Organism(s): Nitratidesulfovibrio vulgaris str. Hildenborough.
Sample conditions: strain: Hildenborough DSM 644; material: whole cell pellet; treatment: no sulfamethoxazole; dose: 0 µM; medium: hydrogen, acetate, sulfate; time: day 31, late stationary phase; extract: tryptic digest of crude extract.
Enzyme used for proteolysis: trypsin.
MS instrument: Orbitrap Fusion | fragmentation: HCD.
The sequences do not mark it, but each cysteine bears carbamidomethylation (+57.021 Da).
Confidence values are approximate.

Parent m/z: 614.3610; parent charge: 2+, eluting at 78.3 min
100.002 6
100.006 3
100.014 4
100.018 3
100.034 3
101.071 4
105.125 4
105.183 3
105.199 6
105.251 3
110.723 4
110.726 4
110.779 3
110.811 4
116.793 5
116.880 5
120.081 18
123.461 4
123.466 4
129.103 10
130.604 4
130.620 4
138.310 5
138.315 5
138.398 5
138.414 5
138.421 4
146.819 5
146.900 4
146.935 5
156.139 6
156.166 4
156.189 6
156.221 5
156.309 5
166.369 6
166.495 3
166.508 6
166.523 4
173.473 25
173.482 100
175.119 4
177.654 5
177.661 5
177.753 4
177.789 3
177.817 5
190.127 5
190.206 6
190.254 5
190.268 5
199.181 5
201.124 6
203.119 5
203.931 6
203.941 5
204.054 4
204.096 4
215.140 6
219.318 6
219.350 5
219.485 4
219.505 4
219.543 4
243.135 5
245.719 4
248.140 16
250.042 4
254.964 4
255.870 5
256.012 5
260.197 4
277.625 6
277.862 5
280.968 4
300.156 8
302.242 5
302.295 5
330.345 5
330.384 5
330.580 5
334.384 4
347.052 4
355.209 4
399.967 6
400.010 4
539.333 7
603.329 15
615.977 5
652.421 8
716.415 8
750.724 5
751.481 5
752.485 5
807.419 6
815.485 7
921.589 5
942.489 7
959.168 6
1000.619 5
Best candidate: LEGLVLAIPM[Oxidation]R
Confidence in the match: strong, 90%
PTMs: oxidation on M10; Formula: C55H98N14O15S; Calculated monoisotopic mass: 1226.7057 Da; Mass error: +1.4 ppm; Matched intensity: 13%; Backbone bonds with an ion: 6 of 10; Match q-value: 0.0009; Species: Nitratidesulfovibrio vulgaris; Neutral mass: 1226.707 Da; Stretches of unproven order: L1-E2, A7-M10
Assigned peaks: 175.119 y1, 215.140 a2, 243.135 b2, 300.156 b3, 355.209 y3-CH4SO, 539.333 y5-CH4SO, 603.329 y5, 652.421 y6-CH4SO, 716.415 y6, 751.481 y7-CH4SO, 815.485 y7, 921.589 y9-CH4SO